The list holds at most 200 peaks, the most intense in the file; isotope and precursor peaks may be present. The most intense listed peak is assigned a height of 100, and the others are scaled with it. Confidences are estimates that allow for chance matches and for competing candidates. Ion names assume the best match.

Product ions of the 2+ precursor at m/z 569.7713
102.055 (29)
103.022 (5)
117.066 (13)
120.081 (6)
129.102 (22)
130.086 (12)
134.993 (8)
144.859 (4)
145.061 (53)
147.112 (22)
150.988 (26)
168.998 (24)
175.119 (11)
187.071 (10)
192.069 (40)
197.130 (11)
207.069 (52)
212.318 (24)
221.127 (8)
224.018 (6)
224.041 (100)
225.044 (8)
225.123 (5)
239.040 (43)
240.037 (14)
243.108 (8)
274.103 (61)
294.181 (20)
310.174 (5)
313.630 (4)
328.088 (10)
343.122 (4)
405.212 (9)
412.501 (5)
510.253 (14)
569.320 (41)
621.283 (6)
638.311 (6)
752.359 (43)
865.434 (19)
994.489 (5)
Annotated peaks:
147.112  y1
294.181  y2
510.253  y4
638.311  y5
752.359  y6
865.434  y7
994.489  y8
145.061  b2
274.103  b3
129.102  y1-H2O
130.086  y1-NH3
405.212  y3-H2O
621.283  y5-NH3
117.066  a2
102.055  Imm-E
120.081  Imm-F
Sequences that fit:
- SGEINQSEFK	0.99
Mods: none
Mass error: -1.9 ppm
Intensity explained: 42%
Backbone bonds with an ion: 7 of 9
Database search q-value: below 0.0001
Protein match: UPF0053 protein YhdP (yhdP, O07585)
Taxon: Bacillus subtilis
Neutral mass: 1137.528 Da

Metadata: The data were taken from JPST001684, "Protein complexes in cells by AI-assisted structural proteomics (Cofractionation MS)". The sample originates from Bacillus subtilis subsp. subtilis str. 168. The sample: strain: 168. The proteins had been digested by trypsin. Note that the instrument was Q Exactive.